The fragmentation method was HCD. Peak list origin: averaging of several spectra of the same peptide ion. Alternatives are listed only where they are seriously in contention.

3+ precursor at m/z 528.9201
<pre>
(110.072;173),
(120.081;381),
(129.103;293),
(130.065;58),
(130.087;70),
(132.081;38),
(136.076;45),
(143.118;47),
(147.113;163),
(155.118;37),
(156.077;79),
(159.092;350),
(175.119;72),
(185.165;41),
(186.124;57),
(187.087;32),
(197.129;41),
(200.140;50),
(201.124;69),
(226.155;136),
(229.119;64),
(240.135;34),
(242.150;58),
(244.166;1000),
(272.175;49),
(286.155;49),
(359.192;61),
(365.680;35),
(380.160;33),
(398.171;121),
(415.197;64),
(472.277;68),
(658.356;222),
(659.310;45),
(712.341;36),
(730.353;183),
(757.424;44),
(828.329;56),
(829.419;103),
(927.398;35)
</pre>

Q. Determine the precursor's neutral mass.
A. 1583.738 Da, obtained as 3 × (m/z − 1.00728).

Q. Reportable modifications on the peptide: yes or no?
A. Yes. The peptide carries the following: phosphorylation on T4.

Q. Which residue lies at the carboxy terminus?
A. Lysine, written K.

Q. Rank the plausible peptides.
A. {"FGKT[Phospho]EGGAVWLDPK": "secure"}

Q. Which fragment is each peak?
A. 147.113 (y1) | 244.166 (y2) | 359.192 (y3) | 472.277 (y4) | 658.356 (y5) | 757.424 (y6) | 828.329 (b8) | 927.398 (b9) | 129.103 (y1-18) | 130.087 (y1-17) | 226.155 (y2-18) | 187.087 (b2-18) | 659.310 (b7-98) | 730.353 (b8-98) | 365.680 (b8-98^2) | 829.419 (b9-98) | 186.124 (GK internal) | 201.124 (LD-28 internal) | 229.119 (LD internal) | 286.155 (VW internal) | 415.197 (WLD internal) | 120.081 (immonium F) | 159.092 (immonium W)

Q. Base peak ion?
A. m/z 244.166: y2, the last 2 residues (PK), charge 1+.

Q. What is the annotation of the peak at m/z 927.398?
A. The ion b9 gives the peak at m/z 927.398; it corresponds to the first 9 residues (FGKTEGGAV), charge 1+.

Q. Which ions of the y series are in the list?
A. y1, y2, y3, y4, y5 and y6.